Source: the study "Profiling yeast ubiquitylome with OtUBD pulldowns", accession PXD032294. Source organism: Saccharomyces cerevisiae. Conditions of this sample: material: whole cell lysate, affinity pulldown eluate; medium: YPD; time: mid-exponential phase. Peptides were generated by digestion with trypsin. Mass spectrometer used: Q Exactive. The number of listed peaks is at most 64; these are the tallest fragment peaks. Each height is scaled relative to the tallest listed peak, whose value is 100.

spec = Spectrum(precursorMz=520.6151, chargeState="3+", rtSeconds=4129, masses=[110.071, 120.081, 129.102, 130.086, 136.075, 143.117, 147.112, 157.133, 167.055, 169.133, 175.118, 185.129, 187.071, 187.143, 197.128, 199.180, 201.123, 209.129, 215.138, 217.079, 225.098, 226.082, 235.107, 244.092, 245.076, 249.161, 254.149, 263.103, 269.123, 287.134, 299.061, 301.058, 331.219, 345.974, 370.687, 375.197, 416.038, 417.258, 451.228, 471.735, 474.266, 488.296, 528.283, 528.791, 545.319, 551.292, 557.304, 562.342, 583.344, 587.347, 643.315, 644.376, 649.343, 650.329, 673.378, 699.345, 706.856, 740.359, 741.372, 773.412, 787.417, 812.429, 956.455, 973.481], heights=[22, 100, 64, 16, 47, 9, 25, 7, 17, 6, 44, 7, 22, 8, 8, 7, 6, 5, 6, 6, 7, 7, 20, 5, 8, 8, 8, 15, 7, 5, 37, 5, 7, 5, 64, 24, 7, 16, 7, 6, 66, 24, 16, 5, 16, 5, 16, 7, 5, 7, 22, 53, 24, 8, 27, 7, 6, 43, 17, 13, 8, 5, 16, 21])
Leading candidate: RFLAGQNEGIVAER (confidence 99%)
Modified residues: none
Matched intensity: 43%
Organism: Saccharomyces cerevisiae
Assigned peaks: y1+ = 175.118, y3+ = 375.197, y4+ = 474.266, y5+ = 587.347, y6+ = 644.376, y7+ = 773.412, b3+ = 417.258, b4+ = 488.296, b5+ = 545.319, b6+ = 673.378, b7+ = 787.417, b9+ = 973.481, y2-NH3+ = 287.134, b9-NH3+ = 956.455, int. LA-CO = 157.133, int. LA = 185.129, int. EG = 187.071, int. NE-H2O = 226.082, int. NE = 244.092, Imm-F = 120.081